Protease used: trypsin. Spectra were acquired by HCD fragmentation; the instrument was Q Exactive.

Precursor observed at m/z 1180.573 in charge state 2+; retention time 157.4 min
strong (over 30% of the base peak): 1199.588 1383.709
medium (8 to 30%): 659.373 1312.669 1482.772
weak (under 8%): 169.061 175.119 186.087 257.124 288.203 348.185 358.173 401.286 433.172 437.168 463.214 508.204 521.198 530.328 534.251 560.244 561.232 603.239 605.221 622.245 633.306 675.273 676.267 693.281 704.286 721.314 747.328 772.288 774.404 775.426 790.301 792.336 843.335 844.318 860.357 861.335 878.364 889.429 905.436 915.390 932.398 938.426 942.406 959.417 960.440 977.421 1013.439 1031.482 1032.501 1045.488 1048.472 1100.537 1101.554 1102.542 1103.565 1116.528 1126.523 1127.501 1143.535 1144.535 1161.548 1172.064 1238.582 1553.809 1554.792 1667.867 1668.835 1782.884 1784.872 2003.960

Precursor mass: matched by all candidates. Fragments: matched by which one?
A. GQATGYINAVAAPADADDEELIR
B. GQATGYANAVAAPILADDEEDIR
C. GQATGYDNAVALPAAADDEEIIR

Option: C; peptide: GQATGYDNAVALPAAADDEEIIR. Matching b and y ions: 11 for A, 6 for B and 24 for C.

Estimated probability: 99%
Ion assignments: 1199.588 -> y11+ | 1383.709 -> y13+ | 1312.669 -> y12+ | 1482.772 -> y14+ | 659.373 -> y5+ | 861.335 -> b9-NH3+ | 774.404 -> y6+ | 175.119 -> y1+ | 1031.482 -> y9+ | 1782.884 -> y17+ | 1553.809 -> y15+ | 878.364 -> b9+ | 1102.542 -> y10+ | 186.087 -> b2+ | 1161.548 -> b12+ | 889.429 -> y7+ | 1144.535 -> b12-NH3+ | 977.421 -> b10+ | 693.281 -> b7+ | 1667.867 -> y16+ | 288.203 -> y2+ | 676.267 -> b7-NH3+ | 1143.535 -> b12-H2O+ | 675.273 -> b7-H2O+ | 401.286 -> y3+ | 560.244 -> b6-H2O+ | 959.417 -> b10-H2O+ | 860.357 -> b9-H2O+ | 530.328 -> y4+ | 1048.472 -> b11+ | 561.232 -> b6-NH3+ | 790.301 -> b8-NH3+ | 257.124 -> b3+ | 437.168 -> TGYD internal | 169.061 -> b2-NH3+ | 1172.064 -> prec-NH3++ | 358.173 -> b4+